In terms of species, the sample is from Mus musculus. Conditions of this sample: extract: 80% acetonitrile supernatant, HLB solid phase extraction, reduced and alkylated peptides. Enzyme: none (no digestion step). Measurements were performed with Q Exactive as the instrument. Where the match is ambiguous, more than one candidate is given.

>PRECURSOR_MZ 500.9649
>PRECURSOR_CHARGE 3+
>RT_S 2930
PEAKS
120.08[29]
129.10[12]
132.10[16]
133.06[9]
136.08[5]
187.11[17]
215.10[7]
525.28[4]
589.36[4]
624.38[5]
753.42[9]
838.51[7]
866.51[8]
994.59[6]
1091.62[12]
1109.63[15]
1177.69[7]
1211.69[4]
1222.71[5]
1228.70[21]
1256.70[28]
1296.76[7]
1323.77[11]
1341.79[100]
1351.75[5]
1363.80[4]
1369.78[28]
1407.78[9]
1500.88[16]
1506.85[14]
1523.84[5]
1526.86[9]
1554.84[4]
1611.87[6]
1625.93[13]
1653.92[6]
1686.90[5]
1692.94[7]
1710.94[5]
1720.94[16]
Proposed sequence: PRKIEEIKDFLL (confident)
Theoretical neutral mass: 1499.8712 Da
Precursor error: +1.1 ppm
Intensity explained: 60%
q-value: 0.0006
Source protein: Large ribosomal subunit protein eL38 (Rpl38, Q9JJI8)
Residues: 2-13
Measured neutral mass: 1499.873 Da
Labelled peaks:
| m/z | ion |
|---|---|
| 1341.79 | a11 |
| 120.08 | imm F |
| 1256.70 | b10 |
| 1369.78 | b11 |
| 1228.70 | a10 |
| 1500.88 | precursor |
| 132.10 | y1 |
| 1109.63 | b9 |
| 1091.62 | b9-H2O |
| 753.42 | b6 |
| 866.51 | b7 |
| 838.51 | a7 |
| 994.59 | b8 |
| 624.38 | b5 |